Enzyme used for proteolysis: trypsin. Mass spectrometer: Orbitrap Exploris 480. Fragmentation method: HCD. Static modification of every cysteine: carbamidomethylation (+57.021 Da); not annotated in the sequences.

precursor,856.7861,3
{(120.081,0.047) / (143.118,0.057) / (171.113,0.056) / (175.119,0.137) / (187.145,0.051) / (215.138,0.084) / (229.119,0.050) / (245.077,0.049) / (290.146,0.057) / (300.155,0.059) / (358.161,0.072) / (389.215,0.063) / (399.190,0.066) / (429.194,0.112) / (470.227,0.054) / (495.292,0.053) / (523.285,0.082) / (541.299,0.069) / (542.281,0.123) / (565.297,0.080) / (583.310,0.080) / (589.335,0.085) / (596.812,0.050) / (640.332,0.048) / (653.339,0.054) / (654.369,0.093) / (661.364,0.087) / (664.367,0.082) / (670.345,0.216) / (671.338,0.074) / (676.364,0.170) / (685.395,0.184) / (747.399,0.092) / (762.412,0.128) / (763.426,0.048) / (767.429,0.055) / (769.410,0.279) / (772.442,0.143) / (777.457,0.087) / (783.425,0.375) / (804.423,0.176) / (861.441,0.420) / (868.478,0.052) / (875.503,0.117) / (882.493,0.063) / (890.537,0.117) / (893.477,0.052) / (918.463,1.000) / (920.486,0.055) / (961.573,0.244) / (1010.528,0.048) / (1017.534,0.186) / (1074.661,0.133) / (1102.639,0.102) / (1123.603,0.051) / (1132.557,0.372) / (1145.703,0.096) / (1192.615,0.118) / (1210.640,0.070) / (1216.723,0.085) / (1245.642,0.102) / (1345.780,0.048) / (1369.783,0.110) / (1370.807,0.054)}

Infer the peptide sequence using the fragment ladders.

The neutral mass of the precursor (m/z 856.7861, 3+) is 2567.336 Da.

Start at 19.018 (water plus a proton) and follow the y series from the C-terminus:
y1 175.119: +156.101 = R
y2 290.146: +115.027 = D
y3 389.215: +99.069 = V
y5 589.335: +200.120 = a gap (could be L/I + S, or T + V, in either order)
y6 676.364: +87.029 = S
y7 747.399: +71.035 = A
y8 804.423: +57.024 = G
y9 861.441: +57.018 = G
y10 918.463: +57.022 = G
y11 1017.534: +99.071 = V
y12 1132.557: +115.023 = D
y13 1245.642: +113.085 = L/I
From the last y ion to the whole peptide (MH+): 1322.70 = unidentified residues

b series, read from the N-terminus, starting from a proton (1.007):
b? 300.155: +299.148 = a gap (could be L/I + W, in either order)
b? 429.194: +129.039 = E
b? 542.281: +113.087 = L/I
b? 670.345: +128.064 = Q
b? 783.425: +113.080 = L/I
b? 1123.603: +340.178 = unidentified residues
b? 1210.640: +87.037 = S

Given the precursor mass, the b ion at 1210.640 and the y ion at 1245.642 break bonds that are 113.07 apart: L/I

Result: {299.148}ELQL{340.178}SLLDVGGGAS{200.120}VDR, incomplete where a mass is shown. Read L as L or I.

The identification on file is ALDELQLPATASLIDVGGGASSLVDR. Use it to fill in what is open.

ALD accounts for the 299.148 gap (calc. 299.148).
PATA accounts for the 340.178 gap (calc. 340.175).
SL accounts for the 200.120 gap (calc. 200.116).
Total: 2567.344 Da calculated, 2567.336 Da from the precursor.

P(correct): 99%
Annotation:
175.12,y1
229.12,internal LD
245.08,internal DE
290.15,y2
300.16,b3
358.16,internal LDE
389.22,y3
429.19,b4
541.30,internal PATASL
542.28,b5
589.34,y5
670.35,b6
676.36,y6
747.40,y7
783.43,b7
804.42,y8
861.44,y9
893.48,y19++
918.46,y10
1017.53,y11
1123.60,b11
1132.56,y12
1192.62,y24++
1210.64,b12
1245.64,y13
Probably co-isolated: TLEPGLNLITPFIER/2 at m/z 856.98, with b2 215.14, y5 661.36, y6 762.41, y7 875.50, y12 1369.78